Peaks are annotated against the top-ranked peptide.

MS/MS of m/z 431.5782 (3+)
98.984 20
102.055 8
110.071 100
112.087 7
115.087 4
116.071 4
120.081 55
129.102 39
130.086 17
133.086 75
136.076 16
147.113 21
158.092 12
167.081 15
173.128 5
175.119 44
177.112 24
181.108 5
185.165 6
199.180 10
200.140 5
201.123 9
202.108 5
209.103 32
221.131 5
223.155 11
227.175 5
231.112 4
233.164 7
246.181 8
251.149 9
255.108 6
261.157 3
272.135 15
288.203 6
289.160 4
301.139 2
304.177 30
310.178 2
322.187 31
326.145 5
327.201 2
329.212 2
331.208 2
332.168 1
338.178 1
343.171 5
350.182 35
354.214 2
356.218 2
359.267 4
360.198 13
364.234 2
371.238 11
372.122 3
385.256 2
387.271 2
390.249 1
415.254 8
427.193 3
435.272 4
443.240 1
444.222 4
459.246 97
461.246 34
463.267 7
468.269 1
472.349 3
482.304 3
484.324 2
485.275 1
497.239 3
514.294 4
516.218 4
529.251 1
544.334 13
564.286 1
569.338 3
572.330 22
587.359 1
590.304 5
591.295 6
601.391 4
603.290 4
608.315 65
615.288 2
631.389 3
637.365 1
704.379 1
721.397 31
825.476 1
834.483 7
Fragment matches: imm H (110.07) | imm R-NH3 (112.09) | imm F (120.08) | y1-NH3 (158.09) | y1 (175.12) | a2 (181.11) | internal LL-CO (199.18) | b2 (209.10) | internal LH-CO (223.16) | internal LL (227.18) | internal LF-CO (233.16) | internal LH (251.15) | internal LF (261.16) | y2-NH3 (272.14) | y2 (289.16) | b3-H2O (304.18) | b3 (322.19) | y3-NH3 (343.17) | y3 (360.20) | internal LHL (364.23) | internal ALHL (435.27) | y4-H2O (443.24) | y4-NH3 (444.22) | b4 (459.25) | y4 (461.25) | a5 (544.33) | b5 (572.33) | y5-H2O (590.30) | y5 (608.32) | y6 (721.40) | y7 (834.48)
Putative peptide: HALHLLFTANR
ID confidence: confident
Molecular formula: C59H93N19O14 | Calculated mass: 1291.7149 Da | Mass error: -1.7 ppm | Matched intensity: 60% | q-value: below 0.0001 | Protein's organism: Schistosoma mansoni | Observed mass: 1291.713 Da | Order taken from the database: H1-A2

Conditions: The sample comes from Schistosoma mansoni. Digestion: trypsin.